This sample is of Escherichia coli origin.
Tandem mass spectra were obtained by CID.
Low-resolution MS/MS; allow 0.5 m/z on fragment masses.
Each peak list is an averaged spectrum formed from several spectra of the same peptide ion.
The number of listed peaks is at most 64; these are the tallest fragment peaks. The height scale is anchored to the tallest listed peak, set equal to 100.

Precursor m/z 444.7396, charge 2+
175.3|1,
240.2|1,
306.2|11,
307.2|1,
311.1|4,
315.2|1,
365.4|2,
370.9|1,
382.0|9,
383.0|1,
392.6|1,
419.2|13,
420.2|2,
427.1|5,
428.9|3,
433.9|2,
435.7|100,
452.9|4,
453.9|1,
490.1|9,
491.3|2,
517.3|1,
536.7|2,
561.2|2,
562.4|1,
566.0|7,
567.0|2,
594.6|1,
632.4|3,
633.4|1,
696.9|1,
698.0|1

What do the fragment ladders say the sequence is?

The precursor has m/z 444.7396 and charge 2+, which gives a neutral mass of 887.465 Da.

y-ion ladder, read starting at the C-terminus, from H2O plus a proton (19.018):
y2 306.2: +287.2 = a gap that could be M + R, or T + W
y3 419.2: +113.0 = L/I
y4 490.1: +70.9 = A
y6 632.4: +142.3 = maybe A + A
Subtracting the last y ion from MH+: 256.1 = maybe K/Q + K/Q

Sequence with mass gaps: [256.1][142.3]AL[287.2]. Leu and Ile weigh the same, so both are written L.

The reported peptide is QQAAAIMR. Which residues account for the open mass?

256.1 = QQ (calculated 256.117)
142.3 = AA (calculated 142.074)
287.2 = MR (calculated 287.142)
The whole peptide comes to 887.465 Da, against 887.465 measured.

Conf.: confident, 99%
Ion assignments:
ion	m/z
y2	306.2
b3-NH3	311.1
b4-NH3	382.0
b4-NH3 M+1	383.0
y3	419.2
y3 M+1	420.2
prec-H2O²⁺	435.7
y4	490.1
y4 M+1	491.3
y6	632.4
y6 M+1	633.4